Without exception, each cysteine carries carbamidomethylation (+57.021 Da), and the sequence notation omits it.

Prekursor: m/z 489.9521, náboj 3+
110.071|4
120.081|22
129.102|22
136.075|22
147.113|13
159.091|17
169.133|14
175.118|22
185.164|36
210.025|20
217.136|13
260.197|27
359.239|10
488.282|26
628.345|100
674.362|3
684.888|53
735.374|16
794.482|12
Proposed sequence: VLSRLPGAWEIAR
ID confidence: almost certain, 99%
Molecular formula: C67H110N20O17
Calculated monoisotopic mass: 1466.8358 Da
Share of listed intensity explained: 62%
Bonds covered: 6 of 12
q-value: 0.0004
Protein's organism: Pseudomonas putida
Measured neutral mass: 1466.834 Da
What each peak is:
110.071|4 n/a
120.081|22 n/a
129.102|22 n/a
136.075|22 n/a
147.113|13 n/a
159.091|17 immonium W
169.133|14 n/a
175.118|22 y1
185.164|36 a2
210.025|20 n/a
217.136|13 n/a
260.197|27 n/a
359.239|10 y3
488.282|26 y4
628.345|100 y11^2
674.362|3 y5
684.888|53 y12^2
735.374|16 n/a
794.482|12 b8

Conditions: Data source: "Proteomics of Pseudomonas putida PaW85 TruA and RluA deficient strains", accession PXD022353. The sample originates from Pseudomonas putida KT2440. Recorded for this sample: strain: PaW85 (KT2440 isogenic); material: whole cells; genotype: truA deletion; medium: M9 glucose + casamino acids; time: mid-log phase. The proteins had been digested by trypsin. Source instrument: LTQ Orbitrap XL.